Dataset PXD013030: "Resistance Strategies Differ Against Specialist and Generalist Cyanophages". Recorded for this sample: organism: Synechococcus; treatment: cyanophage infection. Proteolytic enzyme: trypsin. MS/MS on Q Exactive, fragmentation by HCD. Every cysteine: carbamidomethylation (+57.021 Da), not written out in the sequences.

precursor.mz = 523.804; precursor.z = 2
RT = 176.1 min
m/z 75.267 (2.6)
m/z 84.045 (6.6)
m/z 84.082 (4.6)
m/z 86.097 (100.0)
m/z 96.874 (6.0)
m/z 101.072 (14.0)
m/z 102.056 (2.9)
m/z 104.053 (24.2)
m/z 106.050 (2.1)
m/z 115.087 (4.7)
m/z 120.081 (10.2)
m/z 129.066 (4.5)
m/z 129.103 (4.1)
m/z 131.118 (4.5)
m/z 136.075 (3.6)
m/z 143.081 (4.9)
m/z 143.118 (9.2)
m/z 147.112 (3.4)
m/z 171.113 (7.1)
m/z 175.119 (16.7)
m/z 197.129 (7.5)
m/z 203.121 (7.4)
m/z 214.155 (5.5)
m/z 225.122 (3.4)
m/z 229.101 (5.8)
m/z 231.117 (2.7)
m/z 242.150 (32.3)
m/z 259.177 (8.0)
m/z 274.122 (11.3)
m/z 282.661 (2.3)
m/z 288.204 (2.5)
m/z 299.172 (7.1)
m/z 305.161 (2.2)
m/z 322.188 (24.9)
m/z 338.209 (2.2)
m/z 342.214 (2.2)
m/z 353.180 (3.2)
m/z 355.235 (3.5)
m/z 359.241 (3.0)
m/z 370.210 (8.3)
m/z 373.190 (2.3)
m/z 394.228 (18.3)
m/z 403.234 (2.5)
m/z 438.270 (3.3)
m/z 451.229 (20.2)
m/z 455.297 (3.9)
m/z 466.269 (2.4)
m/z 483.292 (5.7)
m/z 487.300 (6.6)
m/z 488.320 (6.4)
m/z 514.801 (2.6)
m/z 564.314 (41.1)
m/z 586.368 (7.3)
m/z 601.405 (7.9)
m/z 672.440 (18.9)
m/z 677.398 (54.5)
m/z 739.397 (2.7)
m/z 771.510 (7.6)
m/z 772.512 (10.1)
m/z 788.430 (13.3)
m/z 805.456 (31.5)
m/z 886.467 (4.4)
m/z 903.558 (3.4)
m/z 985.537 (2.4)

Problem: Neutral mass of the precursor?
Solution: A neutral mass of 1045.593 Da follows from (m/z − 1.00728) × 2.

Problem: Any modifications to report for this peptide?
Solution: No.

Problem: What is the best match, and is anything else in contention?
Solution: AGLQLLEFR
Match probability: 0.99

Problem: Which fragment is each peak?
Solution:
Imm-L/I 86.097
y5 677.398
y4 564.314
b3 242.150
y6 805.456
y2 322.188
y3 451.229
y6-H2O^2+ 394.228
y1 175.119
a2 101.072
y6-NH3 788.430
Imm-F 120.081
internal GL-CO 143.118
b4 370.210
internal GL 171.113
internal GLQ 299.172
Imm-E-H2O 84.045
b5 483.292
a3 214.155
b2 129.066
a5 455.297
internal LQL 355.235
b4-NH3 353.180
Imm-E 102.056
precursor-H2O^2+ 514.801
y6^2+ 403.234
b5-NH3 466.269
y4^2+ 282.661
a4 342.214
y2-NH3 305.161

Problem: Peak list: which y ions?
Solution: y1, y2, y3, y4, y5 and y6.

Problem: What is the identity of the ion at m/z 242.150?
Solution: The signal at m/z 242.150 is annotated b3: the first 3 residues (AGL), charge 1+.

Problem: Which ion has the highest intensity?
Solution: The peak at m/z 86.097 is the ion Imm-L/I, which here means the immonium ion of leucine or isoleucine.

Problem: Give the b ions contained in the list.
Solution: b2, b3, b4 and b5.